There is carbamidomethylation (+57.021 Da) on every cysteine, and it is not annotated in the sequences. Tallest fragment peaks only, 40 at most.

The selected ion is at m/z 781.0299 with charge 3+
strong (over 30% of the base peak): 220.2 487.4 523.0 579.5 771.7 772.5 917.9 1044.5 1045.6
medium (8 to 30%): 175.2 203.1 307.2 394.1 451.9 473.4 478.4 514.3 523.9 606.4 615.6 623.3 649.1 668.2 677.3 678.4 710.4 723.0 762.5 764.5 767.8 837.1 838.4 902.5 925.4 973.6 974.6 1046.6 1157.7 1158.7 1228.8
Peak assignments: 220.2: y2 +SN, 307.2: y3 +S, 394.1: y4 +S, 623.3: y6 +NN[Deamidated], 710.4: y7 +S, 838.4: y9 +GA, 925.4: y10 +S, 677.3: b7, 902.5: b10 +PAG, 451.9: b10++, 973.6: b11 +A, 487.4: b11++, 1044.5: b12 +A, 523.0: b12++, 1157.7: b13 +I, 579.5: b13++, 1228.8: b14 +A, 203.1: y2-NH3, 1045.6: b12 isotope
Shortlist:
- KSVSTSSPAGAAIASTSGASNN[Deamidated]SSSN 60%
- KSVSTSSPAGAAIASTSGASN[Deamidated]NSSSN 40%
Too few site-determining ions to place the modification firmly.
From protein: Serine/threonine-protein kinase tousled-like 2 (TLK2, Q86UE8)
Protein positions: 747-772
Precursor neutral mass: 2340.068 Da

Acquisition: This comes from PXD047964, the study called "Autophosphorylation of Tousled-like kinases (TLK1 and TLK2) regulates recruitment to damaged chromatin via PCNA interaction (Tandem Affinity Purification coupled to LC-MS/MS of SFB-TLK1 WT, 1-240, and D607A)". Sampled organism(s): Homo sapiens. The study asks how Tousled-like kinases TLK1 and TLK2 are recruited to damaged chromatin and how autophosphorylation regulates this. Tandem affinity purification of SFB-tagged TLK1 wild type, an N-terminal fragment (1-240) and a catalytically inactive mutant (D607A) from transiently transfected HEK293T cells was followed by LC-MS/MS to compare interactors, in technical duplicates. Sample conditions: strain: HEK293T; material: cells; treatment: tandem affinity purification with SFB-TLK1 bait; extract: streptavidin and S-protein affinity purified complexes. Protease: trypsin. Mass spectrometer: Orbitrap Fusion Lumos. Fragments were measured at unit resolution, so match them within 0.5 m/z.